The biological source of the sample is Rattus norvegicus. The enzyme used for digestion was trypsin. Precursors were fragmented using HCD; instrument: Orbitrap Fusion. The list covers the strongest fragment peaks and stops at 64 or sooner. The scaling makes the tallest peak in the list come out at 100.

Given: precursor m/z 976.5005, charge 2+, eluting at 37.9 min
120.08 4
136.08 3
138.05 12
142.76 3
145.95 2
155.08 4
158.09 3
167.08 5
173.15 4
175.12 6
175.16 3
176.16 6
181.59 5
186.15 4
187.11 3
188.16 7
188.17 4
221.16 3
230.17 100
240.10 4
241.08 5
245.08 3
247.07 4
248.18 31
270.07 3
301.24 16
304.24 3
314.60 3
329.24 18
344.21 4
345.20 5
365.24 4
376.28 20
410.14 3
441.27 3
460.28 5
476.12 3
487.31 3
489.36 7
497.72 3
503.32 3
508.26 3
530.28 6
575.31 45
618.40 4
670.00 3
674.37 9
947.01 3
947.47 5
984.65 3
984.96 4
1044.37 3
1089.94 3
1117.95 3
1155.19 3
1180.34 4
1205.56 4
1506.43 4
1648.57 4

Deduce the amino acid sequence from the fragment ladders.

A precursor at m/z 976.5005 with charge 2+ means a neutral mass of 1950.986 Da.

Reading the y ions from the C-terminus, with water plus a proton (19.018) as the start:
y1 376.28: +357.26 = K(+229.16)
y2 489.36: +113.08 = L/I
y3 618.40: +129.04 = E
Difference between MH+ and the last y ion: 1333.59 = a gap that this step does not resolve

For the b series, read from the N-terminus and start from a proton (1.007):
b1 329.24: +328.23 = V with the terminal +229.16
b2 460.28: +131.04 = M
b3 575.31: +115.03 = D
b4 674.37: +99.06 = V
b ion 947.47: +273.10 = tentatively C(+57.02) + L/I, or S + W, order unknown
b ion 1205.56: +258.09 = a mass that would fit E + E

b 1205.56 plus y 618.40 differs from the neutral mass plus two protons by 129.04 = E

Putting the steps together: [+229.1629]-VMDV(273.10 Da)(258.09 Da)EELK[+229.1629]. This is not a full sequence. Read L as L or I.

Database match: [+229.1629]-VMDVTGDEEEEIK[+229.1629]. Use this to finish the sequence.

TGD accounts for the 273.10 gap (calc. 273.096).
EE accounts for the 258.09 gap (calc. 258.085).
Its calculated mass is 1950.986 Da, and the precursor gives 1950.986.

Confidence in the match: confident
Fragment ions:
ion	m/z
y1	376.28
y2	489.36
y3	618.40
b1	329.24
b2	460.28
b3	575.31
b4	674.37
b7	947.47
b9	1205.56
a1	301.24
whole tag	230.17